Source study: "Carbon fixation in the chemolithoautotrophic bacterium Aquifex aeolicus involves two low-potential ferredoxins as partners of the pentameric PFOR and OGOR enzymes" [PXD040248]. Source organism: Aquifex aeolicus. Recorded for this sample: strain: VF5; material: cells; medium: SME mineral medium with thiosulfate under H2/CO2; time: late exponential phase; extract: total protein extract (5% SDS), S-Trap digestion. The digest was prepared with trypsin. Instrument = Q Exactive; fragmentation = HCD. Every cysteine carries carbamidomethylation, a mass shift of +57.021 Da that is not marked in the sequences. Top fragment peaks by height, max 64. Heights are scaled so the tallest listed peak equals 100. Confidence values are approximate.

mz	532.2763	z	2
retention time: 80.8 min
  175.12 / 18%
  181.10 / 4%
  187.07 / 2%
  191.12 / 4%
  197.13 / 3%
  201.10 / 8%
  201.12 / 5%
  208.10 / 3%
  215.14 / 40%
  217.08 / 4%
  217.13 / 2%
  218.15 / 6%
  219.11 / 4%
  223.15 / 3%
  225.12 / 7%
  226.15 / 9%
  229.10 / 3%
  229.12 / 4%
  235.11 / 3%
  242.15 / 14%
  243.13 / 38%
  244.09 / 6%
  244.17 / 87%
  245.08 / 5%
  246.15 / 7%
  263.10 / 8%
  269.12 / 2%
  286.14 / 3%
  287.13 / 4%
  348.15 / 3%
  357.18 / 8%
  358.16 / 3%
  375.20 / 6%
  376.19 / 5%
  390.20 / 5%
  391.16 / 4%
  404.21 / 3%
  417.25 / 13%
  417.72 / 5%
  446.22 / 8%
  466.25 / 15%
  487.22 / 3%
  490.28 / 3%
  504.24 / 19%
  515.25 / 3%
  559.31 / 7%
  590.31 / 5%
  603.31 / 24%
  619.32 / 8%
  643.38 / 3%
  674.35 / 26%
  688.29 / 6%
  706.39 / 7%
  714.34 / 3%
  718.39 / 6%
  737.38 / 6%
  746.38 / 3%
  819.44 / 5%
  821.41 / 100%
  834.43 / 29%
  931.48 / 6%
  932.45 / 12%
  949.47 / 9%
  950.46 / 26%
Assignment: IEFAVEEAR 99%
Mods: none
Monoisotopic mass: 1062.5346 Da
Matched intensity: 50%
Cleavages seen: 8 of 8
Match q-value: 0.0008
Source protein: ATP-dependent Clp protease (clpC, O67325)
Neutral mass: 1062.538 Da
Cleavage: one end was not made by the enzyme
Stretches of unproven order: none
Assigned peaks: y1 = 175.12, int. FA-CO = 191.12, int. VE-CO = 201.12, a2 = 215.14, int. FA = 219.11, b2-H2O = 225.12, int. VE = 229.12, b2 = 243.13, y2 = 246.15, int. EFA = 348.15, int. VEE = 358.16, y3 = 375.20, b3 = 390.20, y4-NH3 = 487.22, y4 = 504.24, y5 = 603.31, y6 = 674.35, y7 = 821.41, y8-H2O = 932.45, y8 = 950.46